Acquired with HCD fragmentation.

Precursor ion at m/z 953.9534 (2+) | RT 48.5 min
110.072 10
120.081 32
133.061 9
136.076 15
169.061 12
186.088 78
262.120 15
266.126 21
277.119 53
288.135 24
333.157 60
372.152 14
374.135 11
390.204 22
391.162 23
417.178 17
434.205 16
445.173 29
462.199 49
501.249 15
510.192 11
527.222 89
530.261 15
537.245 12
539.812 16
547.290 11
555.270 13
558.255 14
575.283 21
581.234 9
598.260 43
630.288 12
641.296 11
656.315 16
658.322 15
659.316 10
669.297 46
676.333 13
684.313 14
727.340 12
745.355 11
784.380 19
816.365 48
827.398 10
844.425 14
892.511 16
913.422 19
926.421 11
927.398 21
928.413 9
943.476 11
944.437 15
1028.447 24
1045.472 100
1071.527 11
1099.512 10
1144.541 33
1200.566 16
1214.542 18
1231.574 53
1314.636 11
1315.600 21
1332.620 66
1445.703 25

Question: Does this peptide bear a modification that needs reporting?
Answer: No, there is none to report.

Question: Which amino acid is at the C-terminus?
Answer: N (asparagine).

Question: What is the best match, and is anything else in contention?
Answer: ANFELTSVTQFAAHQEN
Confidence: very high, 99%
Other possibilities: n/a

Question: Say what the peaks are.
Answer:
- 110.07: Imm-H
- 120.08: Imm-F
- 133.06: y1
- 169.06: b2-NH3
- 186.09: b2
- 262.12: NF internal
- 266.13: HQ internal
- 277.12: FE internal
- 333.16: b3
- 372.15: y3-H2O
- 390.20: FEL internal
- 391.16: NFE internal
- 434.21: a4
- 445.17: b4-NH3
- 462.20: b4
- 510.19: y4-NH3
- 527.22: y4
- 547.29: a5
- 558.26: b5-NH3
- 575.28: b5
- 581.23: y5-NH3
- 598.26: y5
- 658.32: b6-H2O
- 669.30: y6
- 676.33: b6
- 745.36: b7-H2O
- 816.37: y7
- 844.43: b8-H2O
- 926.42: y8-H2O
- 927.40: y8-NH3
- 1028.45: y9-NH3
- 1045.47: y9
- 1144.54: y10
- 1214.54: y11-NH3
- 1231.57: y11
- 1315.60: y12-NH3
- 1332.62: y12
- 1445.70: y13